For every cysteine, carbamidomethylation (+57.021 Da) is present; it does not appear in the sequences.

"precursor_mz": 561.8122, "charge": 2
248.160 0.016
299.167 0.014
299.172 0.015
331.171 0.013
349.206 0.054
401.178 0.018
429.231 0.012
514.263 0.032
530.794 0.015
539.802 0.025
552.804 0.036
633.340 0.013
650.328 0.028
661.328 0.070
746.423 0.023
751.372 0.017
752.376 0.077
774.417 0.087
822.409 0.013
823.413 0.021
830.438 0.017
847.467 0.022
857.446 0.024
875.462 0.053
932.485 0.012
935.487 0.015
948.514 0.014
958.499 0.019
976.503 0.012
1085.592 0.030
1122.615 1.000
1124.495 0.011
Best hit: RDEIFLTTK (prob. 99%)
Molecular formula: C50H83N13O16 | Monoisotopic mass: 1121.6081 Da | Source protein: 2,5-diketo-D-gluconic acid reductase (CCNA_03541, A0A0H3CDD0) | Organism: Caulobacter vibrioides | Order taken from the database: R1-E3
Fragment ions: precursor at 1122.615 | b6 at 774.417 | b5 at 661.328 | y3 at 349.206 | b7 at 875.462 | precursor-18(2+) at 552.804 | b4 at 514.263 | b7-18 at 857.446 | a6 at 746.423 | a7 at 847.467 | b8-18 at 958.499 | b3 at 401.178 | y2 at 248.160 | y8-18 at 948.514 | b5(2+) at 331.171 | b7-18(2+) at 429.231 | b8 at 976.503
Likely co-fragmented peptide: ANLATFEAQR (2+, m/z 560.79): b3 at 299.172 | y5 at 650.328 | y6 at 751.372 | y7 at 822.409

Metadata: The sample derives from Caulobacter vibrioides NA1000. Experimental condition: strain: NA1000; medium: PYE. Digestion was done with trypsin. Measured on timsTOF Pro.